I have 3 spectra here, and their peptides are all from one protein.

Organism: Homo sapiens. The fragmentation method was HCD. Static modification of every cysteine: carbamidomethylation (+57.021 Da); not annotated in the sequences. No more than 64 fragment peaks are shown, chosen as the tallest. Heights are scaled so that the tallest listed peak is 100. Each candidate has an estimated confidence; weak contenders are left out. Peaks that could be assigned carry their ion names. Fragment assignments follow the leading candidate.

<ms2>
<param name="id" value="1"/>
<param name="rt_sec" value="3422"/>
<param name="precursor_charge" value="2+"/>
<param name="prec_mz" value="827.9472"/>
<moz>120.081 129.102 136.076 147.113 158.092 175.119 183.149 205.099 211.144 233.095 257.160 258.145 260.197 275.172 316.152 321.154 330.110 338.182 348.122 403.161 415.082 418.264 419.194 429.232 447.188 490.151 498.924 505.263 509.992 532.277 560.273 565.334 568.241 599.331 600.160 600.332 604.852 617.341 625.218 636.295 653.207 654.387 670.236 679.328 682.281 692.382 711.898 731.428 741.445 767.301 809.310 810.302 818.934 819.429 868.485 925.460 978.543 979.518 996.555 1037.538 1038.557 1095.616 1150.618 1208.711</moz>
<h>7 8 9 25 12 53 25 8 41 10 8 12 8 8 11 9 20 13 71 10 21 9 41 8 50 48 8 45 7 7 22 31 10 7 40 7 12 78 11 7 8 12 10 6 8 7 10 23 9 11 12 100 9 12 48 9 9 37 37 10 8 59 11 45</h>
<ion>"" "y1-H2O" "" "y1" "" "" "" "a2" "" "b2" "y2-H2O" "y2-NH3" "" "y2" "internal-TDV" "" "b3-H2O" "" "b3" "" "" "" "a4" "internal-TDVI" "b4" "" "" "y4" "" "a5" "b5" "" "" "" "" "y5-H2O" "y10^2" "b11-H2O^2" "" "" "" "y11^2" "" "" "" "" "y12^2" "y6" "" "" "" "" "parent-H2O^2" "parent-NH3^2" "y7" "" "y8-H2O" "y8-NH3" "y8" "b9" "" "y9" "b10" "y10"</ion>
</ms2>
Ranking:
#1 MTDVIVQHLITEQK (prob. 0.99)

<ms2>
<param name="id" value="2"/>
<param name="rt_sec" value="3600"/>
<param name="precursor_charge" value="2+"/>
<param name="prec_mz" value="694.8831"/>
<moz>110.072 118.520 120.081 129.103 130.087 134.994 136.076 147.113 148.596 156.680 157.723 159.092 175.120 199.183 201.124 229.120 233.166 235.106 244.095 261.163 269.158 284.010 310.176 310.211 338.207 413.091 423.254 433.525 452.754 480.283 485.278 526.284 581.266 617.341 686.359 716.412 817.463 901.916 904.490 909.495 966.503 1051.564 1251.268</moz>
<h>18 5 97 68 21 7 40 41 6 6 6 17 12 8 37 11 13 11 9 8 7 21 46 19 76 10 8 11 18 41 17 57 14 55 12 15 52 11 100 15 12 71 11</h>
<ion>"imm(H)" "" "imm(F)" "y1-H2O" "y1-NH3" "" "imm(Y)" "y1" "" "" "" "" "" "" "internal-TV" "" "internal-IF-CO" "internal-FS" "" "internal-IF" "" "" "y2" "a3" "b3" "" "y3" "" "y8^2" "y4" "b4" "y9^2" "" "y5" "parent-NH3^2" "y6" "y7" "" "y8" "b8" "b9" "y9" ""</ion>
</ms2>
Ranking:
#1 (pyro)-QLIFSTVHGLYK (prob. 0.99)

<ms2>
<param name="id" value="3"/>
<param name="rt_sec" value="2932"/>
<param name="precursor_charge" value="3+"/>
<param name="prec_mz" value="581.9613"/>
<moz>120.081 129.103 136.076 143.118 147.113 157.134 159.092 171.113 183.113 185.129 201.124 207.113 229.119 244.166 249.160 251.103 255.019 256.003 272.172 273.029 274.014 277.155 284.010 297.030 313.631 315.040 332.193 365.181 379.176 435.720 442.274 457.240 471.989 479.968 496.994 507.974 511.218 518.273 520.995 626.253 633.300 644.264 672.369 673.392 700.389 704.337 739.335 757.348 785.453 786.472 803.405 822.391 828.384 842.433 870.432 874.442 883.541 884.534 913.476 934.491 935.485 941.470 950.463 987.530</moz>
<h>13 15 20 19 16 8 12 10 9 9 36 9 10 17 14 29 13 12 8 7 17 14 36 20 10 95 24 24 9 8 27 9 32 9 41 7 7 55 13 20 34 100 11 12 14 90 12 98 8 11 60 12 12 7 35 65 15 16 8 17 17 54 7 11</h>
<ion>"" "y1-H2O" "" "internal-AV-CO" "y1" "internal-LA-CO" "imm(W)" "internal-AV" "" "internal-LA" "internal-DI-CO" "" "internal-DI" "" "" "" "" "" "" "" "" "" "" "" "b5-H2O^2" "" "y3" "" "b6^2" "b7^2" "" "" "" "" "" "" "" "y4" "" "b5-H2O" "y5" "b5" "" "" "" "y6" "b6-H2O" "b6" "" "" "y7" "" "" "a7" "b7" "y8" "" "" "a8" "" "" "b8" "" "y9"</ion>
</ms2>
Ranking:
#1 EERNDILAVADWGQK (prob. 0.99)

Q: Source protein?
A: Intraflagellar transport protein 122 homolog (IFT122, Q9HBG6).

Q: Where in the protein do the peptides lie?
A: EERNDILAVADWGQK (248-262), QLIFSTVHGLYK (349-360), MTDVIVQHLITEQK (369-382).

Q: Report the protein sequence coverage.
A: That is 41 of 1241 residues, so 3%.